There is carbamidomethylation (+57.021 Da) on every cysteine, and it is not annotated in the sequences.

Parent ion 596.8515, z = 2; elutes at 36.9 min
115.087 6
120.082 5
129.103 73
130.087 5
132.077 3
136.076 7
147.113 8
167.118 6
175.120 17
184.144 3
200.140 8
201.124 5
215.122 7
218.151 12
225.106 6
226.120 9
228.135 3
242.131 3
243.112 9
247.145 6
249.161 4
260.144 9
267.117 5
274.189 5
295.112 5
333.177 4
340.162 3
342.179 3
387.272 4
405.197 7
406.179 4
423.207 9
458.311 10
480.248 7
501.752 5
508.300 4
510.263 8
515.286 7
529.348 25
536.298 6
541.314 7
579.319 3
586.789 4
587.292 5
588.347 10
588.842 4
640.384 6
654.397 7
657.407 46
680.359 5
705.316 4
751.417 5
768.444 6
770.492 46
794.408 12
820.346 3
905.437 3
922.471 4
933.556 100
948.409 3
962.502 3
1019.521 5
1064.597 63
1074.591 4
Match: KMYLQAAIVR
P(correct): 99%
Other candidates: -
Chemical formula: C54H93N15O13S
Calculated mass: 1191.6798 Da
Cleavages seen: 9 of 9
Protein match: Cullin-2 (CUL2, Q13617)
Location: 677-686
Order not fixed by the main ion series: none
Peak assignments:
imm Y	136.076
y(1)	175.120
b(2)-H2O	242.131
b(2)	260.144
internal-MY-CO	267.117
y(2)	274.189
internal-MY	295.112
y(3)	387.272
b(3)-H2O	405.197
b(3)-NH3	406.179
b(3)	423.207
y(4)	458.311
a(4)	508.300
y(5)	529.348
b(4)	536.298
y(6)-NH3	640.384
y(6)	657.407
y(7)	770.492
y(8)	933.556
y(9)	1064.597

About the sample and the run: Source organism: Homo sapiens. Proteins were cut into peptides with trypsin. The fragments were produced by HCD.